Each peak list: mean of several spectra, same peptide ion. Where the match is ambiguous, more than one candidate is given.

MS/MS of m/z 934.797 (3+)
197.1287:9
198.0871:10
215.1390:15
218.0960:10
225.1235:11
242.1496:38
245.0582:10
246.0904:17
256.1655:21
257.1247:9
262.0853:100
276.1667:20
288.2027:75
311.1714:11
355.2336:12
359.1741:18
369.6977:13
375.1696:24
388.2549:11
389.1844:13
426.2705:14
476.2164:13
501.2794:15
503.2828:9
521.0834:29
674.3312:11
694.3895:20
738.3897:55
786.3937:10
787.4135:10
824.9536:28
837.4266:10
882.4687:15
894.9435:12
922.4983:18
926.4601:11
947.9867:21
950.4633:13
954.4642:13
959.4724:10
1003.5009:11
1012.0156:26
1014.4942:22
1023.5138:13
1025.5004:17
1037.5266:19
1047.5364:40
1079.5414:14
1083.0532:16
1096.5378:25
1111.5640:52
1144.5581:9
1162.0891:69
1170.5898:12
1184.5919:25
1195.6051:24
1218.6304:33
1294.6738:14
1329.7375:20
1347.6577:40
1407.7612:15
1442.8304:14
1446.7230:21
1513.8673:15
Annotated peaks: 288.2027 [y2+ +IR], 694.3895 [y5+ +KYD], 922.4983 [y7+ +LD], 1037.5266 [y8+ +D], 1184.5919 [y9+ +F], 1347.6577 [y10+ +Y], 674.3312 [y10++], 1446.7230 [y11+ +V], 837.4266 [y13++ +NI], 894.9435 [y14++ +N[+0.9840]], 1079.5414 [y17++ +LQQ], 242.1496 [b2+ +LQ], 389.1844 [b3+ +M[+15.9949]], 1014.4942 [b8+], 950.4633 [y15-NH3++], 225.1235 [b2-NH3+]
Proposed peptides:
  LQM[+15.9949]QQLQQN[+0.9840]NIVYFDLDKYDIR (probable)
  LQM[+15.9949]QQLQQNN[+0.9840]IVYFDLDKYDIR (outside chance)
Modified residues: oxidation on M3 and deamidation on N9
Monoisotopic mass: 2801.3694 Da
Backbone bonds with an ion: 12 of 21
From protein: Peptidoglycan-associated lipoprotein (pal, P0A912)
Protein positions: 60-81
Taxon: Escherichia coli
Order taken from the database: L1-Q2, L6-Q8, N10-I11, L16-D17, K18-D20, I21-R22

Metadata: The specimen is from Escherichia coli. How were the ions fragmented? By HCD.